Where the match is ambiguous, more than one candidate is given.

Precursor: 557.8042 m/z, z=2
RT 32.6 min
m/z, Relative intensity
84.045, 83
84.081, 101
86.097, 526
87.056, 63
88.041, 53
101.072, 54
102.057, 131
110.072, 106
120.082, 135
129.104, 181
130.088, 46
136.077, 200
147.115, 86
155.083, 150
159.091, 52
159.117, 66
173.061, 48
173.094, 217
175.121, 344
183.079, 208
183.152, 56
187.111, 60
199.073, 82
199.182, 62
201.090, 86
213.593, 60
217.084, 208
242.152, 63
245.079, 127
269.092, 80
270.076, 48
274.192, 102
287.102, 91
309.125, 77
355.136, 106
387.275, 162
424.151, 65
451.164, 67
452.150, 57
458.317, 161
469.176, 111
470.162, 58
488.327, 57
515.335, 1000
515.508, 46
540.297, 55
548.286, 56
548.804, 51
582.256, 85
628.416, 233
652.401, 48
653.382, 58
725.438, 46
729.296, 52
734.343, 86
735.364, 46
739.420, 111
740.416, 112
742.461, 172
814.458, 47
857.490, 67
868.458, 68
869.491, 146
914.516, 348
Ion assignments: imm(E-H2O) = 84.045, imm(L/I) = 86.097, imm(N) = 87.056, imm(D) = 88.041, a1 = 102.057, a2 = 173.094, y1 = 175.121, b2-H2O = 183.079, b2 = 201.090, internal LGA = 242.152, y2 = 274.192, internal GDN = 287.102, y3 = 387.275, y4 = 458.317, b5-H2O = 469.176, b5-NH3 = 470.162, y5 = 515.335, prec-H2O++ = 548.804, b6-H2O = 582.256, y6 = 628.416, y7-NH3 = 725.438, y7 = 742.461, y8 = 857.490, y9 = 914.516
Possible identities:
1. EAGDNLGALVR (confidence 0.99)
Modified residues: none
Chemical formula: C46H79N15O17
Calculated mass: 1113.5778 Da
Backbone bonds with an ion: 9 of 10
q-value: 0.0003
Precursor neutral mass: 1113.594 Da
Peptide ends: one end was not made by the enzyme

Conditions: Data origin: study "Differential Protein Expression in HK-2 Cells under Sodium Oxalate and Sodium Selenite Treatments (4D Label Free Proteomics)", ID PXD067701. The analysed material came from Homo sapiens. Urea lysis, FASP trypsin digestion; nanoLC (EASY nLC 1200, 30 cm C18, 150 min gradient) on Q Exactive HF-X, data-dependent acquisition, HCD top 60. The digestion used trypsin. Spectra were acquired by HCD fragmentation.